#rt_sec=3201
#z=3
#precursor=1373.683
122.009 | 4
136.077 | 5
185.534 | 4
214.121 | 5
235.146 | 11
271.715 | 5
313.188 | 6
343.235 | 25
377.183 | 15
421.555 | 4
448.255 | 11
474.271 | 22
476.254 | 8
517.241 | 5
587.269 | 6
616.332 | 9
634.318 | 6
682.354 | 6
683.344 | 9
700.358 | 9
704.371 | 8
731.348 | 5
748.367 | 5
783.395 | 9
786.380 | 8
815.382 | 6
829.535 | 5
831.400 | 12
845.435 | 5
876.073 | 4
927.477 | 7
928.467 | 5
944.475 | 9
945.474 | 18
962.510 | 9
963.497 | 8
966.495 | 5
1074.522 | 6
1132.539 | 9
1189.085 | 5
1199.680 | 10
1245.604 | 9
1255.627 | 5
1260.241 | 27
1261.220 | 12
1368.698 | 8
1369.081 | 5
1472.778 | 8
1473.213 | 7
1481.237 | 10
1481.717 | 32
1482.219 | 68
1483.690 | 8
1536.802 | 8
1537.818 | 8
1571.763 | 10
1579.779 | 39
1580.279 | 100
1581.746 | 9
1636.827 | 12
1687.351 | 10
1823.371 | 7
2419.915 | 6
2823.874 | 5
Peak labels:
y3+ 343.235
y4+ 474.271
y10+ 1255.627
y13+ 1536.802
y20++ 1074.522
y27++ 1481.237
b4+ 377.183
b5+ 476.254
b7+ 634.318
b8+ 748.367
b10+ 962.510
b35++ 1823.371
b8-NH3+ 731.348
b9-H2O+ 831.400
b10-H2O+ 944.475
b10-NH3+ 945.474
b14-H2O+ 1368.698
a2+ 235.146
a5+ 448.255
internal VGG 214.121
internal VGGV 313.188
internal PMMNI 587.269
internal PMMNII 700.358
imm. Y 136.077
y13+ 13C 1537.818
Likeliest peptide: YVGGVSANTLPVPMMNIINGGSHSDAPIAFQEFMVMPVK
Probability correct: 0.90
Calculated mass: 4118.0138 Da; Explained intensity: 32%; Cleavages seen: 11 of 38; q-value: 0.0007; Species: Cellulophaga lytica; Neutral mass: 4118.027 Da

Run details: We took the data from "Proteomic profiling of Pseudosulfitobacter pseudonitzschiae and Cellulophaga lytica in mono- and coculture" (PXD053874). Species listed for the study: Cellulophaga lytica and Pseudosulfitobacter pseudonitzschiae. Conditions of this sample: material: cells from agar colonies; medium: RMAR agar (1.2% agar). Peptides were generated by digestion with trypsin. Instrument used: Orbitrap Exploris 480. Fragmentation used: HCD.